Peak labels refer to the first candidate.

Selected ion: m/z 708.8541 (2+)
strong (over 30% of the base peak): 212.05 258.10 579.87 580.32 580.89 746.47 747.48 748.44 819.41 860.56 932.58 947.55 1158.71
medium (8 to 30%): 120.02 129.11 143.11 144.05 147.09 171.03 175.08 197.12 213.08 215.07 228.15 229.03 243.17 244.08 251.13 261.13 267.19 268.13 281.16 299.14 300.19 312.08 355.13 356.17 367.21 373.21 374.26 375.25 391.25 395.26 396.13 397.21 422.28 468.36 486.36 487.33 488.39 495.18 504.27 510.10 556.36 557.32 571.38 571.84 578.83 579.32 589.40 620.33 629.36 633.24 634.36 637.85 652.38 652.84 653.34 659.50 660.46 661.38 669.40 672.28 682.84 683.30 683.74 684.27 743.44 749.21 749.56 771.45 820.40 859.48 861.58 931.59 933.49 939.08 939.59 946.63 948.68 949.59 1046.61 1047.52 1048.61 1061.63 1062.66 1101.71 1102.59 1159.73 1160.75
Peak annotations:
580.32  b5-H2O+
748.44  y6+
819.41  y7+
932.58  y8+
215.07  a2+
820.40  y7+ isotope
1046.61  y9+
633.24  y5+
487.33  y4-NH3+
486.36  y4-H2O+
175.08  y1+
1047.52  y9+ isotope
391.25  y3+
243.17  b2+
933.49  y8+ isotope
652.38  b6-NH3+
468.36  b4-NH3+
669.40  b6+
504.27  y4+
Putative peptide: EIQNLADEISER
Certainty: 99%
Modified residues: none; Share of listed intensity explained: 26%; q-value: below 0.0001; From protein: Periplasmic solute binding protein (Nmar_0328, A9A440); Position in protein: 245-256; Species: Nitrosopumilus maritimus; Measured neutral mass: 1415.694 Da; Residues the ladder does not order: E1-I2, S10-E11

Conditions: The sample was sourced from Nitrosopumilus maritimus SCM1. Sample conditions: strain: SCM1; material: whole cells; medium: trace metal clean medium with 1 mM ammonia. Protease for the digest: trypsin. Run on Orbitrap Fusion. MS2 resolution: low (0.5 m/z tolerance).